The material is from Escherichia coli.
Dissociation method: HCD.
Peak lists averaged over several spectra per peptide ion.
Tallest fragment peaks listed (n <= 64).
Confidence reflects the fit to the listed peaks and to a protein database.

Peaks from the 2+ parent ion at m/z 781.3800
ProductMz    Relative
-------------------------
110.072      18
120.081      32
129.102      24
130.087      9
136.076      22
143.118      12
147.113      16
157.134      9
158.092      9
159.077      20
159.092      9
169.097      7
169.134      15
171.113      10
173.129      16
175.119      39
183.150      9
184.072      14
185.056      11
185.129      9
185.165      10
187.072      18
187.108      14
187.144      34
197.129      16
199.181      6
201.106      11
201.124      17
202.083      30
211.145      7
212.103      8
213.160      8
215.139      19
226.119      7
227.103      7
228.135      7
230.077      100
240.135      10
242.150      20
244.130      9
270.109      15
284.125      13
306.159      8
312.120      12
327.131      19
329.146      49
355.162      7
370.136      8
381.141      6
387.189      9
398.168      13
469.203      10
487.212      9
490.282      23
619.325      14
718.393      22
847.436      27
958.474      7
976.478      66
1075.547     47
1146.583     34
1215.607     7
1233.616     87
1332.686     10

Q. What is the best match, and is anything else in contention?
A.
1) NDVSAVEEVEALMR (0.99)

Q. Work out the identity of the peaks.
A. 175.119 y1, 306.159 y2, 490.282 y4, 619.325 y5, 718.393 y6, 847.436 y7, 976.478 y8, 1075.547 y9, 1146.583 y10, 1233.616 y11, 1332.686 y12, 230.077 b2, 329.146 b3, 487.212 b5, 158.092 y1-NH3, 958.474 y8-H2O, 1215.607 y11-H2O, 312.120 b3-NH3, 398.168 b4-H2O, 469.203 b5-H2O, 202.083 a2, 143.118 internal-AV-CO, 157.134 internal-AL-CO, 159.077 internal-SA, 169.097 internal-VS-H2O, 171.113 internal-AV, 185.129 internal-AL, 187.108 internal-VS, 387.189 internal-SAVE